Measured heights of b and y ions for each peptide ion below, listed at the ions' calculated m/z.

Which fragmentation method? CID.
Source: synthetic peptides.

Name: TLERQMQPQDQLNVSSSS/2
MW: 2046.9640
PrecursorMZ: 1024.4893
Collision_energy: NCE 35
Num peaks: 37
344.182 1 b3+
367.146 1 y4+
466.214 3 y5+
500.283 2 b4+
580.257 4 y6+
614.293 1 b10++
628.341 2 b5+
678.322 1 b11++
693.341 3 y7+
734.864 2 b12++
759.382 14 b6+
791.886 4 b13++
821.400 5 y8+
841.420 54 b14++
852.902 2 y15++
884.936 14 b15++
887.440 100 b7+
917.423 5 y16++
928.452 9 b16++
936.427 4 y9+
971.968 9 b17++
973.965 1 y17++
984.493 2 b8+
1064.485 1 y10+
1112.552 9 b9+
1161.538 74 y11+
1227.579 9 b10+
1289.597 8 y12+
1355.637 7 b11+
1420.637 2 y13+
1468.721 15 b12+
1548.696 1 y14+
1582.764 5 b13+
1681.833 6 b14+
1704.797 1 y15+
1768.865 1 b15+
1833.840 1 y16+

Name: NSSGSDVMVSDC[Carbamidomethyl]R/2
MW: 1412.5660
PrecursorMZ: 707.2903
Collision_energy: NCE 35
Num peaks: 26
202.082 2 b2+
289.114 1 b3+
335.150 9 y2+
346.136 1 b4+
433.168 2 b5+
450.177 12 y3+
491.210 1 y8++
534.726 1 y9++
537.209 100 y4+
548.195 6 b6+
606.753 23 y11++
636.277 48 y5+
647.263 15 b7+
650.269 10 y12++
767.317 66 y6+
778.304 11 b8+
866.386 19 y7+
877.372 32 b9+
964.404 5 b10+
981.413 16 y8+
1068.445 8 y9+
1079.431 5 b11+
1125.466 26 y10+
1212.498 16 y11+
1239.462 2 b12+
1299.530 1 y12+

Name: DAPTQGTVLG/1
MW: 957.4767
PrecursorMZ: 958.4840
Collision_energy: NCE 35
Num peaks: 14
284.124 1 b3+
288.192 1 y3+
385.172 1 b4+
389.239 1 y4+
446.261 1 y5+
513.230 5 b5+
570.252 3 b6+
574.320 4 y6+
671.299 7 b7+
675.367 1 y7+
770.368 51 b8+
772.420 43 y8+
843.457 8 y9+
883.452 100 b9+

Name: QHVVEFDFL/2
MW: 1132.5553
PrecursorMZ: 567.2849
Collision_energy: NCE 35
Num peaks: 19
266.125 1 b2+
279.170 19 y2+
297.156 1 b5++
365.193 4 b3+
370.690 1 b6++
394.197 9 y3+
428.203 8 b7++
464.262 9 b4+
501.738 100 b8++
503.256 1 y8++
541.266 11 y4+
593.304 15 b5+
670.308 7 y5+
740.373 26 b6+
769.377 2 y6+
855.400 46 b7+
868.445 1 y7+
1002.468 28 b8+
1005.504 1 y8+

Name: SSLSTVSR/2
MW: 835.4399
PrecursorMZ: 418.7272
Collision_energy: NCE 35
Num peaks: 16
175.071 28 b2+
175.119 28 y1+
262.151 17 y2+
275.153 1 y5++
288.155 13 b3+
331.695 26 y6++
361.219 25 y3+
375.187 25 b4+
375.211 25 y7++
462.267 37 y4+
476.235 6 b5+
549.299 100 y5+
575.304 6 b6+
662.336 73 b7+
662.383 73 y6+
749.415 2 y7+

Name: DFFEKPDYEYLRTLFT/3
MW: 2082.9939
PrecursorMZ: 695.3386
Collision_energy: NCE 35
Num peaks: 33
263.103 2 b2+
267.134 7 y2+
319.187 1 y5++
380.218 1 y3+
410.171 1 b3+
440.198 1 b7++
457.261 1 y7++
481.266 1 y4+
521.729 1 b8++
539.214 1 b4+
586.251 1 b9++
637.367 2 y5+
667.309 4 b5+
667.782 4 b10++
724.324 2 b11++
750.451 1 y6+
764.361 2 b6+
773.401 1 y12++
802.375 9 b12++
837.922 1 y13++
852.899 7 b13++
879.388 2 b7+
909.441 100 b14++
911.457 8 y14++
913.514 1 y7+
982.975 43 b15++
1042.452 1 b8+
1042.557 1 y8+
1171.494 3 b9+
1205.620 1 y9+
1320.647 1 y10+
1334.558 1 b10+
1447.642 1 b11+

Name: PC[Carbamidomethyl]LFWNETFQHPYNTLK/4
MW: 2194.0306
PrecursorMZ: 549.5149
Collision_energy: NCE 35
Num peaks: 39
181.126 1 y3++
238.147 1 y4++
258.091 2 b2+
260.197 2 y2+
291.492 1 y7+++
334.179 1 y8+++
361.245 1 y3+
368.205 8 y6++
371.175 11 b3+
383.201 4 y9+++
416.884 8 y10+++
436.735 28 y7++
475.287 7 y4+
497.912 18 y12+++
500.764 20 y8++
518.243 36 b4+
559.939 6 y13+++
574.298 64 y9++
608.962 5 y14+++
624.822 100 y10++
638.351 2 y5+
646.656 1 y15+++
689.344 25 y11++
704.323 22 b5+
730.824 3 b11++
735.404 2 y6+
746.365 18 y12++
779.351 3 b12++
818.365 8 b6+
839.405 2 y13++
860.882 1 b13++
872.462 18 y7+
912.939 1 y14++
947.408 4 b7+
968.428 1 b15++
969.481 1 y15++
1000.521 1 y8+
1048.456 1 b8+
1049.496 1 y16++

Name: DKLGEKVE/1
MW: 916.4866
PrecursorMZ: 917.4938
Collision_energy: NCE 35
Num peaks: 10
357.213 1 b3+
375.224 1 y3+
414.235 2 b4+
504.266 1 y4+
543.277 1 b5+
561.288 1 y5+
671.372 18 b6+
674.372 1 y6+
770.441 100 b7+
802.467 12 y7+

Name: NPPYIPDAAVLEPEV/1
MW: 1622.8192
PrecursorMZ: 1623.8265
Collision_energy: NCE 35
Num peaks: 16
585.303 3 b5+
682.356 1 b6+
797.383 2 b7+
827.451 5 y8+
868.420 3 b8+
939.457 8 b9+
942.478 1 y9+
1038.526 21 b10+
1039.531 22 y10+
1151.609 19 b11+
1152.615 4 y11+
1280.652 100 b12+
1377.705 1 b13+
1412.731 12 y13+
1506.747 8 b14+
1509.784 58 y14+

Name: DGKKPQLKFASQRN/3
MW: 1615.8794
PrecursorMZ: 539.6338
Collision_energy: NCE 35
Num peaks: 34
173.056 1 b2+
209.114 1 y3++
215.126 1 b4++
288.148 1 y5++
289.162 1 y2+
301.151 4 b3+
361.683 3 y6++
384.224 2 b7++
417.220 10 y3+
425.730 11 y7++
429.246 6 b4+
448.272 50 b8++
482.272 35 y8++
504.252 42 y4+
521.806 25 b9++
526.298 4 b5+
546.301 2 y9++
557.324 17 b10++
575.290 47 y5+
594.828 55 y10++
600.840 1 b11++
654.357 4 b6+
658.875 69 y11++
664.870 3 b12++
722.358 100 y6+
751.434 3 y13++
767.441 15 b7+
850.453 8 y7+
895.536 4 b8+
963.537 3 y8+
1042.604 1 b9+
1091.596 1 y9+
1188.648 1 y10+
1200.674 1 b11+

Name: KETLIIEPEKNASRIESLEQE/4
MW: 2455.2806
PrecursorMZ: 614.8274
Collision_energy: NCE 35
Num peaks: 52
258.145 35 b2+
276.119 24 y2+
293.184 1 b5++
349.726 4 b6++
359.193 1 b3+
394.564 1 b10+++
405.162 8 y3+
414.247 10 b7++
432.578 1 b11+++
456.257 1 b12+++
462.774 1 b8++
468.576 2 y12+++
472.277 5 b4+
485.268 1 b13+++
502.256 1 y8++
511.590 1 y13+++
518.246 2 y4+
527.295 4 b9++
537.302 14 b14+++
574.996 8 b15+++
581.291 2 y10++
585.361 16 b5+
586.955 5 y15+++
591.342 4 b10++
605.278 11 y5+
618.011 16 b16+++
638.312 1 y11++
647.021 38 b17+++
662.344 2 y17+++
684.716 100 b18+++
698.445 18 b6+
702.360 1 y12++
727.398 18 b13++
733.722 54 y19+++
734.320 31 y6+
776.736 8 y20+++
805.449 1 b14++
815.408 9 y14++
827.487 22 b7+
847.404 6 y7+
861.991 1 b15++
879.929 1 y15++
926.512 4 b16++
936.471 1 y16++
970.028 3 b17++
993.013 1 y17++
1003.505 1 y8+
1026.570 9 b18++
1049.555 1 y18++
1053.583 2 b9+
1091.092 9 b19++
1181.678 1 b10+

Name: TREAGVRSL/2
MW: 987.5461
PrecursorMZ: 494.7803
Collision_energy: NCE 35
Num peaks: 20
219.134 93 y2+
237.655 1 y4++
258.132 10 b5++
258.156 10 b2+
266.166 1 y5++
366.206 6 y7++
375.235 6 y3+
385.717 81 b7++
387.199 16 b3+
429.233 81 b8++
444.257 9 y8++
458.236 12 b4+
474.303 7 y4+
515.257 5 b5+
531.325 12 y5+
602.362 42 y6+
614.326 17 b6+
731.405 38 y7+
770.427 100 b7+
857.459 29 b8+

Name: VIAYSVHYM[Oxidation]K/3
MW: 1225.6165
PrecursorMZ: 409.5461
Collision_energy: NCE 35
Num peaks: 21
147.113 1 y1+
213.160 13 b2+
284.197 1 b3+
294.148 1 y2+
297.639 1 y4++
347.173 1 y5++
385.713 1 b7++
390.689 1 y6++
447.260 1 b4+
457.212 1 y3+
467.245 1 b8++
472.221 4 y7++
507.739 100 y8++
534.292 1 b5+
564.281 14 y9++
594.270 1 y4+
633.361 1 b6+
693.339 1 y5+
770.420 1 b7+
780.371 1 y6+
943.434 1 y7+

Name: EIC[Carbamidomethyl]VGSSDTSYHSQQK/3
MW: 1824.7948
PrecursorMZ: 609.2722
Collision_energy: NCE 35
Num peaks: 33
202.119 1 y3++
243.134 1 b2+
275.171 1 y2+
314.164 1 y5++
403.165 1 b3+
403.230 1 y3+
439.212 1 y7++
489.736 2 y8++
490.262 2 y4+
502.233 1 b4+
547.249 2 y9++
559.254 1 b5+
590.765 10 y10++
627.321 1 y5+
634.281 12 y11++
646.286 1 b6+
662.792 100 y12++
668.777 1 b12++
712.293 24 b13++
712.326 24 y13++
733.319 1 b7+
776.323 1 b14++
790.384 1 y6+
792.341 17 y14++
840.352 1 b15++
848.345 1 b8+
877.416 1 y7+
949.393 1 b9+
978.464 1 y8+
1036.425 1 b10+
1093.491 1 y9+
1199.489 1 b11+
1324.576 1 y12+